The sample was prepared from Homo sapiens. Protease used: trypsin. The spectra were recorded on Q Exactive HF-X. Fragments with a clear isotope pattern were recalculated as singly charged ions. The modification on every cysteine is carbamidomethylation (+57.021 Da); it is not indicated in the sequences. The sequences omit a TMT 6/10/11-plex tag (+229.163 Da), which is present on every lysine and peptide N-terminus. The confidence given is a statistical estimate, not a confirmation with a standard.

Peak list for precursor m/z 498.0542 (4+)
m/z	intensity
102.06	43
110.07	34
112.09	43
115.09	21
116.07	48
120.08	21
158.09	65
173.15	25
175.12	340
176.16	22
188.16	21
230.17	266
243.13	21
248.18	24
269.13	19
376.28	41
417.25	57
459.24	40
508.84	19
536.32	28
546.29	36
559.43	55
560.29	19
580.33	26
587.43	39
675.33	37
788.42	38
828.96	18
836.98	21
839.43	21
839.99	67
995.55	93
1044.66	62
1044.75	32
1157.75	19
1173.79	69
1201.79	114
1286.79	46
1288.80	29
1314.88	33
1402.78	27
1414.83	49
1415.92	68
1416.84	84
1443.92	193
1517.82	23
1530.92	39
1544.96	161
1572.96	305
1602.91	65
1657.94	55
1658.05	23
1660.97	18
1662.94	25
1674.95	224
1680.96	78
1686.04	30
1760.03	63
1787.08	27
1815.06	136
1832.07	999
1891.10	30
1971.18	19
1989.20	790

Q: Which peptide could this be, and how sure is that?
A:
* KQKELEELER | 0.99

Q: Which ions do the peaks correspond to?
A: 102.06 immonium E; 112.09 immonium R-NH3; 158.09 y1-NH3; 175.12 y1; 230.17 intact tag; 417.25 y3; 546.29 y4; 559.43 a1; 587.43 b1; 675.33 y5; 788.42 y6; 1044.75 a3; 1173.79 a4; 1201.79 b4; 1314.88 b5; 1402.78 y9; 1415.92 a6; 1443.92 b6; 1544.96 a7; 1572.96 b7; 1658.05 a8; 1686.04 b8; 1989.20 prec

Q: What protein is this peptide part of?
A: A-kinase anchor protein 17A (AKAP17A, Q02040), residues 305 to 314.

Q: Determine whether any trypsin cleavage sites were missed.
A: The peptide has 2, after K1 and K3.

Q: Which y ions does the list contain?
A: y1, y3, y4, y5, y6 and y9.

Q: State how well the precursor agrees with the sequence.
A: Calc. m/z 498.0541, error +0.1 ppm.